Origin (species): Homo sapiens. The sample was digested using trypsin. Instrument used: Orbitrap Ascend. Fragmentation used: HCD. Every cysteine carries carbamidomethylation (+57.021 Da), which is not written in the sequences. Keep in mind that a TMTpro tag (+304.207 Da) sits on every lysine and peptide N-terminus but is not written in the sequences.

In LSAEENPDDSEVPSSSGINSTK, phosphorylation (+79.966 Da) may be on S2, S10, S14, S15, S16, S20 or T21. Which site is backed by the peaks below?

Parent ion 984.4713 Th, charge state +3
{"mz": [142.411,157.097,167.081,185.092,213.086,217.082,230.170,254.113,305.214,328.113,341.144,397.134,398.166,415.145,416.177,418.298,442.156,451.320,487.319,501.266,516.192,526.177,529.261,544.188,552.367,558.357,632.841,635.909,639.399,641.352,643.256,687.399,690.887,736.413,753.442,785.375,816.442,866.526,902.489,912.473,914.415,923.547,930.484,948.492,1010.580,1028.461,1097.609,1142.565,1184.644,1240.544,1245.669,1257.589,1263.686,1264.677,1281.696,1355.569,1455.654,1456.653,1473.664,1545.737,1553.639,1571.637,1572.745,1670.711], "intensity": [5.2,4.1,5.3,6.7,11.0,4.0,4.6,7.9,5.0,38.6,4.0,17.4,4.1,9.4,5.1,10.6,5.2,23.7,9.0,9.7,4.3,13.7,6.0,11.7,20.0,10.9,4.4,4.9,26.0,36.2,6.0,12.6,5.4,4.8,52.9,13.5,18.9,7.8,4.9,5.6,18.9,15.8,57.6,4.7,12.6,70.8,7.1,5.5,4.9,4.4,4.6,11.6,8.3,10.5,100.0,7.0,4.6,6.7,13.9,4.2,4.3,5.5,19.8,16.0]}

The fragment evidence, b4 at 785.375, b5 at 914.415 and b6 at 1028.461, agrees with S2 but not with S10. Supporting ion data: y10 2+ at 641.352, b6 at 1028.461 and y10 at 1281.696. Fit: S2, not S14. It is S2, and not S15, that fits y10 2+ at 641.352, b6 at 1028.461 and y10 at 1281.696. Site assignment: S2 (LS(+79.97)AEENPDDSEVPSSSGINSTK).

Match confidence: very high
Annotation: 451.32 -> y1 +K, 552.37 -> y2 +T, 639.40 -> y3 +S, 753.44 -> y4 +N, 866.53 -> y5 +I, 923.55 -> y6 +G, 1010.58 -> y7 +S, 1097.61 -> y8 +S, 1184.64 -> y9 +S, 1281.70 -> y10 +P, 641.35 -> y10 2+, 690.89 -> y11 2+ +V, 418.30 -> b1 +L, 785.38 -> b4 +S(+79.97)AE, 914.42 -> b5 +E, 1028.46 -> b6 +N, 1240.54 -> b8 +PD, 1355.57 -> b9 +D, 1571.64 -> b11 +SE, 1670.71 -> b12 +V, 736.41 -> y4-NH3, 1263.69 -> y10-H2O, 1264.68 -> y10-NH3, 632.84 -> y10-NH3 2+, 487.32 -> b2-H3PO4, 558.36 -> b3-H3PO4, 687.40 -> b4-H3PO4, 816.44 -> b5-H3PO4, 930.48 -> b6-H3PO4, 1142.57 -> b8-H3PO4, 1257.59 -> b9-H3PO4, 1473.66 -> b11-H3PO4, 1553.64 -> b11-H2O, 1572.75 -> b12-H3PO4, 157.10 -> PS-CO internal, 167.08 -> PS-H2O internal, 185.09 -> PS internal, 213.09 -> PD internal, 217.08 -> SE internal, 328.11 -> PDD internal, 341.14 -> ENP internal, 415.15 -> PDDS internal, 416.18 -> PSSSG internal, 442.16 -> NPDD internal, 529.26 -> PSSSGI internal, 544.19 -> PDDSE internal, 643.26 -> PDDSEV internal, 305.21 -> intact tag